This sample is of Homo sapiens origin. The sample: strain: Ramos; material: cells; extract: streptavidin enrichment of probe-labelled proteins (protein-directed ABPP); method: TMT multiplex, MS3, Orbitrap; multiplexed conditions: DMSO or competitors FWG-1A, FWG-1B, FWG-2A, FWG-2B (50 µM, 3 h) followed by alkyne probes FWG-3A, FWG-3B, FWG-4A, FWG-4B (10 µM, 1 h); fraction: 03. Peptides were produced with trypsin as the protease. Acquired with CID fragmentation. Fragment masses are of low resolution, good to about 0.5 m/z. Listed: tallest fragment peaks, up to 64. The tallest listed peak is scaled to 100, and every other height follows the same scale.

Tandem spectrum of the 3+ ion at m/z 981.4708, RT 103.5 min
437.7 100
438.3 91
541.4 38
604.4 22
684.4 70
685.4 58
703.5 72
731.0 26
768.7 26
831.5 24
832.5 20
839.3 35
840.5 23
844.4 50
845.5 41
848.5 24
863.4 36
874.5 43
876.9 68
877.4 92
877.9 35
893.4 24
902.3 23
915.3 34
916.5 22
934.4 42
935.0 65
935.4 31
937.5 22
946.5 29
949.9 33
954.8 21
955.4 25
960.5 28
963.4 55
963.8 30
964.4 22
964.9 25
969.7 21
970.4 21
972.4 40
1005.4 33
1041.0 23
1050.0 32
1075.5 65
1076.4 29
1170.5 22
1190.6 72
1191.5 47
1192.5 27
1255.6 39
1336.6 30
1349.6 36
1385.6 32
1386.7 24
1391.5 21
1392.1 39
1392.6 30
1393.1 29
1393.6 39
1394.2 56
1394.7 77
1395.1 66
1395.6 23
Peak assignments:
y4	541.4
y7	874.5
y7(2+)	437.7
y12(2+)	731.0
y14(2+)	876.9
y15(2+)	934.4
y19(2+)	1170.5
b3	604.4
b4	703.5
b5	831.5
b6	960.5
b7	1075.5
b8	1190.6
b12(2+)	863.4
b9-17 or b20(2+)	1336.6
b7+i	1076.4
b8+i	1191.5
Proposed peptides:
1. (+304.21)-EGIVQEDDYENEVEDFGELRPR: 0.90
Molecular formula: C120[13C]7H193N31[15N]2O47
Monoisotopic mass: 2941.3902 Da
Explained intensity: 31%
Backbone bonds with an ion: 10 of 21
Stretches of unproven order: E1-I3, Y9-E10, N11-E12, V13-D15, F16-E18, L19-R22